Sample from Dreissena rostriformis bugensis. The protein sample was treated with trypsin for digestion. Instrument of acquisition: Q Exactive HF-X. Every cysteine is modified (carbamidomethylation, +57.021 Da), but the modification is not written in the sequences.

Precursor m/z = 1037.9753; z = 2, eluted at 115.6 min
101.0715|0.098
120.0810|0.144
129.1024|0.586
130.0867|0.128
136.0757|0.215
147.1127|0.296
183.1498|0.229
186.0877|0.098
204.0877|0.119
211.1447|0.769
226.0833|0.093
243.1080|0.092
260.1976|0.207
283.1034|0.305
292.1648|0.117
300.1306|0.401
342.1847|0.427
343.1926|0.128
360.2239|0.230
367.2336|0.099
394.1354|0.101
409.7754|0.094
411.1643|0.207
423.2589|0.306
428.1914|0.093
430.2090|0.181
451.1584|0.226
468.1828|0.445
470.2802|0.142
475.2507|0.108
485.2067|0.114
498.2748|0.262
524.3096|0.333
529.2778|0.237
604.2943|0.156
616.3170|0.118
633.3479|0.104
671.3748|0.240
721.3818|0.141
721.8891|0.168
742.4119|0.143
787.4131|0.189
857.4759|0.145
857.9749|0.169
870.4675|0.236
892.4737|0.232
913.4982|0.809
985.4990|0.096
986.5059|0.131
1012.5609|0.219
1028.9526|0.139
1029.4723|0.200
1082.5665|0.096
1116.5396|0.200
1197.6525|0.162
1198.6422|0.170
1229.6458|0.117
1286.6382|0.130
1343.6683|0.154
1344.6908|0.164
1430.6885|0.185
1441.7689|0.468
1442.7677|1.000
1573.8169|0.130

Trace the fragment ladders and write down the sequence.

A neutral mass of 2073.936 Da follows from the precursor at m/z 1037.9753 with charge 2+.

For the y series, read from the C-terminus and start from water plus a proton (19.018):
y1 147.1127: +128.0949 = K
y2 260.1976: +113.0849 = L/I
y3 423.2589: +163.0613 = Y
y4 524.3096: +101.0507 = T
y5 671.3748: +147.0652 = F
y6 742.4119: +71.0371 = A
y7 870.4675: +128.0556 = Q
y8 985.4990: +115.0315 = D
y9 1116.5396: +131.0406 = M
y11 1286.6382: +170.0986 = a gap that fits A + V, or G + L/I (order open)
y12 1343.6683: +57.0301 = G
y13 1430.6885: +87.0202 = S
From the final y ion to the full peptide (MH+): 644.25 = a gap, left open

The b ions, taken from the N-terminus, build up from a proton (1.007):
b2 186.0877: +185.0804 = a gap that fits A + N, or G + Q (order open)
b3 300.1306: +114.0429 = N
b4 428.1914: +128.0608 = Q
b5 485.2067: +57.0153 = G

Across the two ladders, b 485.2067 to the complement of y 1430.6885: 160.06 = C(+57.02)

Combined: [185.0804]NQGCSG[170.0986]MDQAFTYLK. These steps give only the mass of each gap. Any L could be I.

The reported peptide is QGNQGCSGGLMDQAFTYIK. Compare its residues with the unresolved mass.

The gap of 185.0804 is QG, calculated 185.080.
The gap of 170.0986 is GL, calculated 170.106.
Total: 2073.925 Da calculated, 2073.936 Da from the precursor.

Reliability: fairly confident
Fragment ions:
101.0715	a(1)
120.0810	imm F
129.1024	y(1)-H2O
130.0867	y(1)-NH3
136.0757	imm Y
147.1127	y(1)
186.0877	b(2)
260.1976	y(2)
283.1034	b(3)-NH3
300.1306	b(3)
411.1643	b(4)-NH3
423.2589	y(3)
428.1914	b(4)
468.1828	b(5)-NH3
485.2067	b(5)
524.3096	y(4)
671.3748	y(5)
742.4119	y(6)
870.4675	y(7)
985.4990	y(8)
1028.9526	prec-H2O^2
1029.4723	prec-NH3^2
1116.5396	y(9)
1229.6458	y(10)
1286.6382	y(11)
1343.6683	y(12)
1430.6885	y(13)
Apparently also in the isolation window: YKPLMPFGQVPVIEDGGVK [z=2] - b(2) 292.1648, y(4) 360.2239, y(5) 475.2507, y(6) 604.2943, y(9) 913.4982, y(10) 1012.5609, y(12) 1197.6525, y(14) 1441.7689